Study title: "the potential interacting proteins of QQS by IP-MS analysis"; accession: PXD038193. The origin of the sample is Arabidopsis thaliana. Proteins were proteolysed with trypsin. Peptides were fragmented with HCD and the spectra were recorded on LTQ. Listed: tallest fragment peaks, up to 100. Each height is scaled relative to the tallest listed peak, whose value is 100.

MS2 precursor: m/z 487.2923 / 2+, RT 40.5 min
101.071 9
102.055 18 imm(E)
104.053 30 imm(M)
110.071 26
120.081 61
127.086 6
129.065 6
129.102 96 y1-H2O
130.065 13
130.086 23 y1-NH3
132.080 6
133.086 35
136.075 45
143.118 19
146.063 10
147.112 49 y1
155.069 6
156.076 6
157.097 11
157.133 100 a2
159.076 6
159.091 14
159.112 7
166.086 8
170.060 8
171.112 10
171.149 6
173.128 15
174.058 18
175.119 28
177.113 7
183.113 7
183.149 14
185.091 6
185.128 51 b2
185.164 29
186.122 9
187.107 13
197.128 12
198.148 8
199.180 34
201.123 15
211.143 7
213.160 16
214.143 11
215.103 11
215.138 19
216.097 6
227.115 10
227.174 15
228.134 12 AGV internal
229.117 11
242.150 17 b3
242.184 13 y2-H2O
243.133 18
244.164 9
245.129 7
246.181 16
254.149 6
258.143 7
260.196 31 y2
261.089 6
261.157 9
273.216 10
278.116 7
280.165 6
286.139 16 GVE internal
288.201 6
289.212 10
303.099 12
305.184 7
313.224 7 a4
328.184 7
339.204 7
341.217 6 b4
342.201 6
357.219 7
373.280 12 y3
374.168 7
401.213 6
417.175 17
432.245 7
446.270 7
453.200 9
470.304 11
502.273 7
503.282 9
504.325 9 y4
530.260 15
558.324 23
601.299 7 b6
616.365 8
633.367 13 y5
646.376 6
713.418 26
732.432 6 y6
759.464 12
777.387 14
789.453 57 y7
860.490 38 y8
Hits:
#1 LAGVEMILK [firm]
Mods: none; Molecular formula: C44H80N10O12S; Matched intensity: 38%; Bonds covered: 8 of 8; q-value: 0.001; Measured neutral mass: 972.570 Da